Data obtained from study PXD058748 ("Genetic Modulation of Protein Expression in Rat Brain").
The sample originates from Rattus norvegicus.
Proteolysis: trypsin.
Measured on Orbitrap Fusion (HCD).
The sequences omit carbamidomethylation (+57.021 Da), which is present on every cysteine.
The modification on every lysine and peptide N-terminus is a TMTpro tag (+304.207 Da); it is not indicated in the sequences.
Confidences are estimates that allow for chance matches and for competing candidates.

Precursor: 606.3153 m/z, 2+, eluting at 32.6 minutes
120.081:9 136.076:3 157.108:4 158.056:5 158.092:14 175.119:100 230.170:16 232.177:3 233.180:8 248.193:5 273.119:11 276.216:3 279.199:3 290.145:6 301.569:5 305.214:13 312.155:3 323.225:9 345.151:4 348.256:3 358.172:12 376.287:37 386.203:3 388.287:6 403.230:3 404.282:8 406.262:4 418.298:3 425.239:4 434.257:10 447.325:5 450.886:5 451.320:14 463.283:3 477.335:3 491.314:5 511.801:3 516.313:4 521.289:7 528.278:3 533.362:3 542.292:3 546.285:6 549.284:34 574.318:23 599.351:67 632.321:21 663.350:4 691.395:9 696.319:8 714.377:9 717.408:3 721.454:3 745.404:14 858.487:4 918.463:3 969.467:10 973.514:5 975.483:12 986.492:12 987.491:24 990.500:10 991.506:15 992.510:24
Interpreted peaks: 175.12 -> y(1) +R, 290.15 -> y(2) +D, 403.23 -> y(3) +I, 516.31 -> y(4) +I, 663.35 -> y(5) +M[Oxidation], 434.26 -> b(1) +E, 549.28 -> b(2) +D, 696.32 -> b(3) +M[Oxidation], 157.11 -> y(1)-H2O, 158.09 -> y(1)-NH3, 273.12 -> y(2)-NH3, 386.20 -> y(3)-NH3, 599.35 -> y(5)-CH4SO, 714.38 -> y(6)-CH4SO, 632.32 -> b(3)-CH4SO, 745.40 -> b(4)-CH4SO, 858.49 -> b(5)-CH4SO, 973.51 -> b(6)-CH4SO, 406.26 -> a(1), 521.29 -> a(2), 574.32 -> p-CH4SO++, 305.21 -> cleaved tag
Peptide matches: {"EDM[Oxidation]IIDR": "99%"}
PTMs: oxidation on M3; Formula: C44[13C]7H87N11[15N]2O18S; Precursor mass error: -2.3 ppm; Matched intensity: 53%; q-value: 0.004; Measured neutral mass: 1210.616 Da